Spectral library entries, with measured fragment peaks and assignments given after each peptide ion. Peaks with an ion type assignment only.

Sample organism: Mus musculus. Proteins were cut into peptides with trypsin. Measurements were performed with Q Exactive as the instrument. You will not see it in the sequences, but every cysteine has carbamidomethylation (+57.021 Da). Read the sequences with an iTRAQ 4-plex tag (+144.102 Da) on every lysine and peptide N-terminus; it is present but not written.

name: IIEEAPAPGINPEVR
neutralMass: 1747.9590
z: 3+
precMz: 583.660
MZ: [145.108,155.081,175.119,258.193,268.165,274.187,371.277,382.208,441.246,483.256,500.282,500.321,614.326,629.363,700.400,727.410,784.431,881.484,952.520]
height: [27,37,43,27,10,27,16,14,22,10,38,24,41,70,91,17,52,100,10]
annotation: ["whole tag","int(PG)","y1","b1","int(PGI)","y2","b2","int(PGIN)","y8++","y4-NH3","y4","b3","y5","b4","b5","y6","y7","y8","y9"]
Estimated probability: 99%

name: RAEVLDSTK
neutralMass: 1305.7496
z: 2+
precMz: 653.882
MZ: [145.108,291.215,392.263,479.295,484.264,501.290,583.332,594.323,644.876,645.371,696.420,707.409,713.445,806.475,811.444,828.471,988.555,1006.558,1016.549]
height: [34,100,12,52,16,12,14,9,9,33,5,9,5,7,10,57,6,9,5]
annotation: ["whole tag","y1","y2","y3","b3-NH3","b3","b4-NH3","y4","precursor-H2O++","precursor-NH3++","b5-NH3","y5","b5","y6","b6-NH3","b6","a8","y8","b8"]
Estimated probability: 99%

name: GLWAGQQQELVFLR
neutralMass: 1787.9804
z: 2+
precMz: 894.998
MZ: [120.081,145.108,158.092,159.091,175.119,202.130,287.219,288.203,315.214,501.297,647.425,1217.660,1288.698]
height: [54,44,25,28,100,15,14,29,32,15,17,18,23]
annotation: ["imm F","whole tag","y1-NH3","imm W","y1","b1","a2","y2","b2","b3","y5","y10","y11"]
Estimated probability: 99%

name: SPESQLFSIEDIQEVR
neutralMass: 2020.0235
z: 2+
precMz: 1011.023
MZ: [120.081,145.109,158.092,175.119,199.107,204.146,216.098,227.103,232.141,274.188,329.183,458.238,527.258,531.288,644.374,673.327,759.399,786.414,888.437,1001.527,1088.560,1235.620,1348.712,1789.882]
height: [16,60,20,65,18,36,21,40,40,38,18,27,23,23,100,40,32,16,21,23,39,36,29,20]
annotation: ["imm F","whole tag","y1-NH3","y1","int(PE-CO)","a1","int(SQ)","int(PE)","b1","y2","int(SQL)","b3","b4-H2O","y4","y5","b5","y6","b6","y7","y8","y9","y10","y11","y15"]
Estimated probability: 99%